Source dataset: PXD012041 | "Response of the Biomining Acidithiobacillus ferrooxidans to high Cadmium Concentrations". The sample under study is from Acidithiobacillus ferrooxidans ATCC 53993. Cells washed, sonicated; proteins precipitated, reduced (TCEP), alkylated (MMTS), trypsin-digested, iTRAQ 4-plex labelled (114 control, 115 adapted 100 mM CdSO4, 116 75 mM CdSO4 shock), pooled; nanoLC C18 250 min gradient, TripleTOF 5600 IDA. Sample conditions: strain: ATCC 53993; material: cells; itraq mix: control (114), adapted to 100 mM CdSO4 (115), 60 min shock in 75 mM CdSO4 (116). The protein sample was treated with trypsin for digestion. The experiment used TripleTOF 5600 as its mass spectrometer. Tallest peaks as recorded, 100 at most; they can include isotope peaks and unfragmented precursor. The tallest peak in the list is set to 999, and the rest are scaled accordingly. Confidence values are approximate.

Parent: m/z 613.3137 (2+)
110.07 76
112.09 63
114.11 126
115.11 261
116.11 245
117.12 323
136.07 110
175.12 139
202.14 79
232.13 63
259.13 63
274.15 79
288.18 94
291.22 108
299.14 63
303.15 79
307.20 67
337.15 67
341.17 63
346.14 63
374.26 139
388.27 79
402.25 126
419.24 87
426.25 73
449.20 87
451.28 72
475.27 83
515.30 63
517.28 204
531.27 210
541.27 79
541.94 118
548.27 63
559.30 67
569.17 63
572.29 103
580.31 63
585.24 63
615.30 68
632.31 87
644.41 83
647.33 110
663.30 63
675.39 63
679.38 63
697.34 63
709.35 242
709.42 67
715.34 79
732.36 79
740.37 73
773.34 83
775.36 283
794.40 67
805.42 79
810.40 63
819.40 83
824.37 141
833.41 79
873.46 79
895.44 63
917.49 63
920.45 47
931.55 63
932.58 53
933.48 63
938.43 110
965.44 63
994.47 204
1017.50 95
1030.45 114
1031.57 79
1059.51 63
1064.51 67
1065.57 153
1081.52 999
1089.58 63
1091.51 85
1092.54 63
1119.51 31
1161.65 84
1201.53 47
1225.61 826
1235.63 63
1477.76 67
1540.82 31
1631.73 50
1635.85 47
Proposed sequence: [iTRAQ4plex]-SGIDEEYLR
Match confidence: 0.99
Close rivals: none close
Modified residues: an iTRAQ 4-plex tag on the N-terminus
Monoisotopic mass: 1224.6108 Da
Mass error: +1.7 ppm
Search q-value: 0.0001
Residues the ladder does not order: G2-I3
Explained peaks: 175.12 = y1, 580.31 = y4, 709.35 = y5, 824.37 = y6, 994.47 = y8, 402.25 = b3, 517.28 = b4, 775.36 = b6, 938.43 = b7, 920.45 = y7-NH3, 374.26 = a3, 1225.61 = prec, 136.07 = imm. Y, 114.11 = tag reporter, 115.11 = tag reporter, 116.11 = tag reporter, 117.12 = tag reporter